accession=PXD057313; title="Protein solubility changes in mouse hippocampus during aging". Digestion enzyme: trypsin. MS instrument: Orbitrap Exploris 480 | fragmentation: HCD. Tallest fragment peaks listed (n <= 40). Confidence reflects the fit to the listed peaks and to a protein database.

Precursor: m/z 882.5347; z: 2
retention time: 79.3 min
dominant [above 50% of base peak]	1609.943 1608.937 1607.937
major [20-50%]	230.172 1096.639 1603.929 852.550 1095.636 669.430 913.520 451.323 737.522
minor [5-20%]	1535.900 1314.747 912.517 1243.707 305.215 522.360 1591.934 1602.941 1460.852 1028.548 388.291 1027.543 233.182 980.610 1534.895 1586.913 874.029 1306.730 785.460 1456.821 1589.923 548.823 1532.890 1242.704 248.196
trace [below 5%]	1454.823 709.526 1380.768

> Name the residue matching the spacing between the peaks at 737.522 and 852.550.
The residue mass of aspartate (D) is 115.027, which matches the gap of 115.028.

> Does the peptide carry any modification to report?
Affirmative: a TMTpro tag on the N-terminus, a TMTpro tag on K1 and a TMTpro tag on K8.

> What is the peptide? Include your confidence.
[TMTpro]-K[TMTpro]DGADFAK[TMTpro]
Confidence: 0.99

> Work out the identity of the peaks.
whole tag 305.22; y1 451.32; y2 522.36; y3 669.43; a1 709.53; b1 737.52; b2 852.55; y6 912.52; b4 980.61; y7 1027.54; y7 M+1 1028.55; b5 1095.64; b5 M+1 1096.64; b6 1242.70

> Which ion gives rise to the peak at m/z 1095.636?
It is b5 at m/z 1095.636: the first 5 residues (KDGAD), charge 1+.